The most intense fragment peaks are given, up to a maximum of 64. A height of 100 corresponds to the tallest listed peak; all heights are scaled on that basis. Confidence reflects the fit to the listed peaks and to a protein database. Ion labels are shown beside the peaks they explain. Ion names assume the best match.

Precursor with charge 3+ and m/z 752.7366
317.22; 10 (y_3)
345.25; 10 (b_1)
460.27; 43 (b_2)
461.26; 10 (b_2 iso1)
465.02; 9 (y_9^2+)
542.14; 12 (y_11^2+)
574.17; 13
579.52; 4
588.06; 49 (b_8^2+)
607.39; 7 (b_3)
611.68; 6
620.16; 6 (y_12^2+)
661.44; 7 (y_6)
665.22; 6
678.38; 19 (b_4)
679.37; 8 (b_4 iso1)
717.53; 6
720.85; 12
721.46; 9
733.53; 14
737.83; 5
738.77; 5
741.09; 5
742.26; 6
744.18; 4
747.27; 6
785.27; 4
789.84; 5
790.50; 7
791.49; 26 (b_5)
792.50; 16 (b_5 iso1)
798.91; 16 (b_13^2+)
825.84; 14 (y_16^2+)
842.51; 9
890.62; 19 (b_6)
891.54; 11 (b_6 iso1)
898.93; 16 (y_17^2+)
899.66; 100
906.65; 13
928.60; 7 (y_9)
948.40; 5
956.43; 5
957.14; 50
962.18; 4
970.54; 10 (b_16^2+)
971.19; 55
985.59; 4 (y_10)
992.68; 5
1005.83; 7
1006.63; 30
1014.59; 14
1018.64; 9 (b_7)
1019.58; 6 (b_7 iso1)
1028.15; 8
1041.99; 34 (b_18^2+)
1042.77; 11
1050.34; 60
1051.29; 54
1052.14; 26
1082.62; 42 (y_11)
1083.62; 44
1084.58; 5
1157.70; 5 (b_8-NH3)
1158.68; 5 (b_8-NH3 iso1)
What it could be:
- [TMT6plex]-DDFALVQRPGPGLSQEAAR: 99%
Modifications: a TMT 6/10/11-plex tag on the N-terminus | Calculated mass: 2255.1861 Da | Mass error: +0.8 ppm | Intensity explained: 41% | Protein match: Coiled-coil and C2 domain-containing protein 1A (CC2D1A, Q6P1N0) | Location: 556-574 | Species: Homo sapiens

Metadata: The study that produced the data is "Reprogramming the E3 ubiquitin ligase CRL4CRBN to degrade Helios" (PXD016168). Taxon: Homo sapiens. Experimental condition: run type: fraction series; strain: Jurkat; material: cells; health: T-cell acute lymphoblastic leukemia cell line; time: 4 hours; tmt channels: vehicle (DMSO) x3, ALV1 1 µM, ALV2 1 µM; fraction: 23. Cleaved with trypsin. The fragmentation method was CID, and the measurements were made on Orbitrap Fusion Lumos. MS2 resolution: low (0.5 m/z tolerance).